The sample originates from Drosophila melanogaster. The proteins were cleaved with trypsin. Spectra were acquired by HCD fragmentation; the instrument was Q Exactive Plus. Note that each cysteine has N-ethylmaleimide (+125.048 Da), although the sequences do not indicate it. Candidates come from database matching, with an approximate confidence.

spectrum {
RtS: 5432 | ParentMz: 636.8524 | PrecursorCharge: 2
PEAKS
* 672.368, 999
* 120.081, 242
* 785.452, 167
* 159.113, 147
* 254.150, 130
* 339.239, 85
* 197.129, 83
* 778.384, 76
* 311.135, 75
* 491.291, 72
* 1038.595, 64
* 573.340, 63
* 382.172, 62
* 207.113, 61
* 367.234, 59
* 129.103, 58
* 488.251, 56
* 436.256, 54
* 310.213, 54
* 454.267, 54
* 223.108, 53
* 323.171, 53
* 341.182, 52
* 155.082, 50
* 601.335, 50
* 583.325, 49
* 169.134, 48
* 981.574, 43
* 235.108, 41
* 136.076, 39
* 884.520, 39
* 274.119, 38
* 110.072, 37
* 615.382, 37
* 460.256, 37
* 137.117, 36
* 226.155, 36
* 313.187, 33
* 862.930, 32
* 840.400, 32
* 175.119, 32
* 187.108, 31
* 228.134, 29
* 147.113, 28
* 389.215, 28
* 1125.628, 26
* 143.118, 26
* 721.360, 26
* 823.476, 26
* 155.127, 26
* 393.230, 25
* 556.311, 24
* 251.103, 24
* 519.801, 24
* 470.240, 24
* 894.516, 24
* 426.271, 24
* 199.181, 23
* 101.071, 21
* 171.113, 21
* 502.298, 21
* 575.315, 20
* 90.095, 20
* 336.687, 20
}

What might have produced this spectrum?
FSGPVIPGQ[Deamidated]TLR - 0.95

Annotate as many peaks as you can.
y(6) 672.368, F immonium 120.081, y(7) 785.452, int GPV 254.150, int PV 197.129, y(9)++ 491.291, y(10) 1038.595, a(6) 573.340, a(2) 207.113, int GPVI 367.234, b(5) 488.251, int PVI 310.213, int SGPV 341.182, int GP 155.082, b(6) 601.335, b(6)-H2O 583.325, int PV-CO 169.134, y(9) 981.574, b(2) 235.108, y(8) 884.520, b(3)-H2O 274.119, a(5) 460.256, y(1) 175.119, y(11) 1125.628, y(7)++ 393.230, y(10)++ 519.801, b(5)-H2O 470.240, y(5) 575.315, y(6)++ 336.687

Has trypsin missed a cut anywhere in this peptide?
Zero missed sites.

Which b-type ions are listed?
b2, b5 and b6.

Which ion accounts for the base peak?
m/z 672.368 corresponds to y(6), i.e. the last 6 residues (PGQTLR), charge 1+.

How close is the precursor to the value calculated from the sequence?
The expected m/z is 636.8510, making the error +2.2 ppm.